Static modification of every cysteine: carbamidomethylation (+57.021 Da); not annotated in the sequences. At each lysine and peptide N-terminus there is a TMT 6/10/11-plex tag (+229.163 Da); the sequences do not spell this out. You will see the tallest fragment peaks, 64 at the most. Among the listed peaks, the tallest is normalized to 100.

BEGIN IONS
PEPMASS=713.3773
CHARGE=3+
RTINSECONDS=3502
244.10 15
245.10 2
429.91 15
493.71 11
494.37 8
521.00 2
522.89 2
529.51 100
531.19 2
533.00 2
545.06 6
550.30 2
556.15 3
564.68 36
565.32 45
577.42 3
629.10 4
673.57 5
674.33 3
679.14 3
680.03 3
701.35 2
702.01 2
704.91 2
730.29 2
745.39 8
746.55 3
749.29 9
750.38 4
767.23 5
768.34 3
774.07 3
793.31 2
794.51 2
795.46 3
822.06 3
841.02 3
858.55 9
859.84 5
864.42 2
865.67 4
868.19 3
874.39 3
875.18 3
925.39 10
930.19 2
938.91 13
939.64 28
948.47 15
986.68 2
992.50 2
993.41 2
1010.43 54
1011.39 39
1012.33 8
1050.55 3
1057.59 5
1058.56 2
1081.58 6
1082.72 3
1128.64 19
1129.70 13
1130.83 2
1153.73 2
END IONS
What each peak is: y2 +PQ 244.10; y9 1010.43; y10 +A 1081.58; b3 +ISF 577.42; b5 +PA 745.39; b6 +I 858.55; b6 2+ 429.91; b7 +Q 986.68; b7 2+ 493.71; b8 +A 1057.59; b8 2+ 529.51; b9 +A 1128.64; b9 2+ 565.32; b13 2+ 774.07; b15 2+ +NS 874.39; b16 2+ +F 948.47; b16-H2O 2+ 938.91; b5 isotope 746.55; y9 isotope 1011.39; b8 isotope 1058.56; y10 isotope 1082.72; b9 isotope 1129.70
Proposed peptide: ISFPAIQAAPSFSNSFPQ [secure, 99%]
Modifications: only the fixed ones | Chemical formula: C97[13C]4H149N22[15N]O28 | Monoisotopic mass: 2137.1047 Da | Precursor mass error: +2.5 ppm | Measured neutral mass: 2137.110 Da | Order not fixed by the main ion series: I1-F3, P4-A5, P10-S13, N14-S15, P17-Q18

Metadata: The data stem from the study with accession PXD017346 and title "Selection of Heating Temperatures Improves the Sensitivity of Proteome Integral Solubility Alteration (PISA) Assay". The sample originates from Homo sapiens. The sample: material: cell line lysate. Proteolysis was carried out with trypsin. MS2 spectra: CID, acquired on Orbitrap Fusion. Fragment tolerance: 0.5 m/z.